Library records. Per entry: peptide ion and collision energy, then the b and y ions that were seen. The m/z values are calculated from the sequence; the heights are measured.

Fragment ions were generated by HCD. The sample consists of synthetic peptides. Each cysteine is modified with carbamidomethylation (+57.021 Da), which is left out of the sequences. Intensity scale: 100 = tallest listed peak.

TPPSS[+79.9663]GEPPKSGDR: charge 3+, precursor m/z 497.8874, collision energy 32
- moz: 175.119 | int: 26 | id: y1
- moz: 199.108 | int: 48 | id: b2
- moz: 330.177 | int: 9 | id: y6 2+
- moz: 378.704 | int: 100 | id: y7 2+
- moz: 434.199 | int: 24 | id: y4
- moz: 562.294 | int: 12 | id: y5
- moz: 647.277 | int: 38 | id: y12 2+
- moz: 659.347 | int: 24 | id: y6
- moz: 695.804 | int: 6 | id: y13 2+
- moz: 756.400 | int: 73 | id: y7
- moz: 942.464 | int: 12 | id: y9

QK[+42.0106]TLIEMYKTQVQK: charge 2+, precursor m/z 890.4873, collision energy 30
- moz: 147.113 | int: 19 | id: y1
- moz: 275.171 | int: 16 | id: y2
- moz: 299.171 | int: 59 | id: b2
- moz: 400.219 | int: 16 | id: b3
- moz: 513.303 | int: 18 | id: b4
- moz: 603.346 | int: 39 | id: y5
- moz: 731.441 | int: 22 | id: y6
- moz: 817.435 | int: 14 | id: b13 2+
- moz: 826.458 | int: 16 | id: y13 2+
- moz: 894.504 | int: 47 | id: y7
- moz: 1025.545 | int: 22 | id: y8
- moz: 1154.587 | int: 100 | id: y9
- moz: 1267.672 | int: 60 | id: y10
- moz: 1380.755 | int: 20 | id: y11
- moz: 1481.803 | int: 51 | id: y12

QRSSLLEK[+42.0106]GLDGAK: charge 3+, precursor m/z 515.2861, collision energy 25
- moz: 147.113 | int: 5 | id: y1
- moz: 218.150 | int: 2 | id: y2
- moz: 275.171 | int: 11 | id: y3
- moz: 285.167 | int: 1 | id: b2
- moz: 286.661 | int: 5 | id: b5 2+
- moz: 343.203 | int: 10 | id: b6 2+
- moz: 365.708 | int: 23 | id: y7 2+
- moz: 390.198 | int: 12 | id: y4
- moz: 407.725 | int: 7 | id: b7 2+
- moz: 430.230 | int: 15 | id: y8 2+
- moz: 459.231 | int: 8 | id: b4
- moz: 486.772 | int: 17 | id: y9 2+
- moz: 492.777 | int: 14 | id: b8 2+
- moz: 503.282 | int: 11 | id: y5
- moz: 521.288 | int: 5 | id: b9 2+
- moz: 543.314 | int: 1 | id: y10 2+
- moz: 560.304 | int: 100 | id: y6
- moz: 572.315 | int: 79 | id: b5
- moz: 663.854 | int: 2 | id: b12 2+
- moz: 685.399 | int: 42 | id: b6
- moz: 699.373 | int: 2 | id: b13 2+
- moz: 730.409 | int: 48 | id: y7
- moz: 814.442 | int: 20 | id: b7
- moz: 859.452 | int: 43 | id: y8
- moz: 972.536 | int: 5 | id: y9
- moz: 1041.569 | int: 1 | id: b9